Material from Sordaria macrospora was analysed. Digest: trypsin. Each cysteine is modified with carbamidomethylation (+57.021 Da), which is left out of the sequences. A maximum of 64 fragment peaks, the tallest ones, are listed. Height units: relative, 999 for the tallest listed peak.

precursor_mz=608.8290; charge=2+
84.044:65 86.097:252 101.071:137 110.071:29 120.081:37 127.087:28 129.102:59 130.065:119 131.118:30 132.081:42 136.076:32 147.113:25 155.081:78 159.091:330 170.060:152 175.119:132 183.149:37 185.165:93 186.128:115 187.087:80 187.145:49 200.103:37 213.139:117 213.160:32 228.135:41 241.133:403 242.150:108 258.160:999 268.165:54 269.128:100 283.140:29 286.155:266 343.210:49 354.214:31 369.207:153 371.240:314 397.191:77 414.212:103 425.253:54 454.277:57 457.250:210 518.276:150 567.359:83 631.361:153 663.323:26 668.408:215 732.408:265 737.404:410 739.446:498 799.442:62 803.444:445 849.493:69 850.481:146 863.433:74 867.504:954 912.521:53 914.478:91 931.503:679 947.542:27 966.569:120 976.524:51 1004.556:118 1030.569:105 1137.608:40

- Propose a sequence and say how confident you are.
  WVQATLM(+15.99)PVR
How sure: 99%

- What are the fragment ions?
  m/z 175.119: y1
m/z 371.240: y3
m/z 518.276: y4
m/z 631.361: y5
m/z 732.408: y6
m/z 803.444: y7
m/z 931.503: y8
m/z 1030.569: y9
m/z 286.155: b2
m/z 414.212: b3
m/z 354.214: y3-NH3
m/z 454.277: y4-CH4SO
m/z 567.359: y5-CH4SO
m/z 668.408: y6-CH4SO
m/z 739.446: y7-CH4SO
m/z 867.504: y8-CH4SO
m/z 914.478: y8-NH3
m/z 457.250: y8-H2O++
m/z 966.569: y9-CH4SO
m/z 397.191: b3-NH3
m/z 258.160: a2
m/z 200.103: int. QA
m/z 228.135: int. VQ
m/z 84.044: imm Q-NH3
m/z 86.097: imm L/I
m/z 101.071: imm Q
m/z 159.091: imm W

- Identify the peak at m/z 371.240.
  That peak, m/z 371.240, is y3: the last 3 residues (PVR), charge 1+.

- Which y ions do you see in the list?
  y1, y3, y4, y5, y6, y7, y8 and y9.

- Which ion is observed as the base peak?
  That's a2 at m/z 258.160, in other words the first 2 residues (WV), charge 1+, minus CO.